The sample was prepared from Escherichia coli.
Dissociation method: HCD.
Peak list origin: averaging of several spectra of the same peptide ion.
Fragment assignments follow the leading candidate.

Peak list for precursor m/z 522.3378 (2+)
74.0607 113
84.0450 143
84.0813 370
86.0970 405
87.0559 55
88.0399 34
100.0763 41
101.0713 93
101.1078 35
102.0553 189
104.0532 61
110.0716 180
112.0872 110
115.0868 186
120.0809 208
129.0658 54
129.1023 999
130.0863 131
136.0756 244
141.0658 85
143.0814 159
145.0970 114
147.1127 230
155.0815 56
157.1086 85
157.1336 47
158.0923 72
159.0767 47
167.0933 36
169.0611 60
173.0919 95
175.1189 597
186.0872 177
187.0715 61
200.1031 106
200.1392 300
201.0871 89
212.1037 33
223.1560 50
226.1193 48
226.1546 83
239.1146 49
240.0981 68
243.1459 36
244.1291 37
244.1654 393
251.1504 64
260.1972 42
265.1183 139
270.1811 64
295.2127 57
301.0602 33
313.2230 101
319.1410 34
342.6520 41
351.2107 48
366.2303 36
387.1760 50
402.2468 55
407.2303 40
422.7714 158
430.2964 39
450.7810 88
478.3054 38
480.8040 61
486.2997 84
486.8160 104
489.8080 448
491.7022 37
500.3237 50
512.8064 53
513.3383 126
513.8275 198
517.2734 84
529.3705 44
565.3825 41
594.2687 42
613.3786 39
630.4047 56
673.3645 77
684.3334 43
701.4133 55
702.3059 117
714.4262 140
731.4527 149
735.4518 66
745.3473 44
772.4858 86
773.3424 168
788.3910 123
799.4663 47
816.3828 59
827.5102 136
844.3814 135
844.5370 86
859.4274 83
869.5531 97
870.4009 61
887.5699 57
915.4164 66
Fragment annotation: 175.12: y1 +R; 630.40: y5; 731.45: y6 +T; 366.23: y6^2; 844.54: y7 +I; 422.77: y7^2; 486.82: y8^2 +K; 200.14: b2 +AK; 313.22: b3 +I; 869.55: b8; 157.11: y1-H2O; 158.09: y1-NH3; 613.38: y5-NH3; 714.43: y6-NH3; 827.51: y7-NH3; 478.31: y8-NH3^2; 295.21: b3-H2O; 513.83: parent-NH3^2; 74.06: Imm-T; 84.08: Imm-K-NH3; 86.10: Imm-L/I; 101.11: Imm-K; 112.09: Imm-R-NH3
Peptide: AKITSLVRR
Posterior probability: 60%
Alternative assignments: AKLTVSIRR (30%)